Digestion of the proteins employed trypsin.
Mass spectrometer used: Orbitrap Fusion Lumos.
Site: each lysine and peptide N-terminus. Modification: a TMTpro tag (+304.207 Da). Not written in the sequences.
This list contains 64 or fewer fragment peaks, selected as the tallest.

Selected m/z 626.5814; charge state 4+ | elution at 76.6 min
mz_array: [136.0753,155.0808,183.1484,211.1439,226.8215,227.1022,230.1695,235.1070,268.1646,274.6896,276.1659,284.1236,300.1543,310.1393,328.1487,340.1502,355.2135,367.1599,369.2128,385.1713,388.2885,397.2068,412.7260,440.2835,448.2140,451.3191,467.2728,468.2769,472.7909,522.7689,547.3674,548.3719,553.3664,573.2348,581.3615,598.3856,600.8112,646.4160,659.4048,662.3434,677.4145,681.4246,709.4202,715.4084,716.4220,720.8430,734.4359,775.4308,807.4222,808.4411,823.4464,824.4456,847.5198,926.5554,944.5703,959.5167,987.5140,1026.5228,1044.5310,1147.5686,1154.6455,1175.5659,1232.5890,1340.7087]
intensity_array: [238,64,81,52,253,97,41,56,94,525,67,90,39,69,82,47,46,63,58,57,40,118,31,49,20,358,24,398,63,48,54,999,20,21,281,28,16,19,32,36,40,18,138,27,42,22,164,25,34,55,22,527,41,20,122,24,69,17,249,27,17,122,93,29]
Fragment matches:
451.32: y1
548.37: y2
274.69: y2²⁺
677.41: y3
734.44: y4
847.52: y5
944.57: y6
472.79: y6²⁺
468.28: b1
581.36: b2
709.42: b3
824.45: b4
987.51: b5
1044.53: b6
1175.57: b7
1232.59: b8
659.40: y3-H2O
716.42: y4-H2O
926.56: y6-H2O
807.42: b4-NH3
1026.52: b6-H2O
440.28: a1
553.37: a2
681.42: a3
959.52: a5
1147.57: a7
155.08: int. GP
183.15: int. PL-CO
211.14: int. PL
227.10: int. PE
268.16: int. PLG
284.12: int. GPE
300.15: int. LGE
310.14: int. PET-H2O
328.15: int. PET
369.21: int. TPLG
385.17: int. GPET
397.21: int. PLGE
136.08: immonium Y
Proposed sequence: YLQDYGMGPETPLGEPK, probability 0.99
Monoisotopic mass: 2502.2962 Da
Intensity explained: 84%
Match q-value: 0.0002
Measured neutral mass: 2502.296 Da
Order taken from the database: P9-T11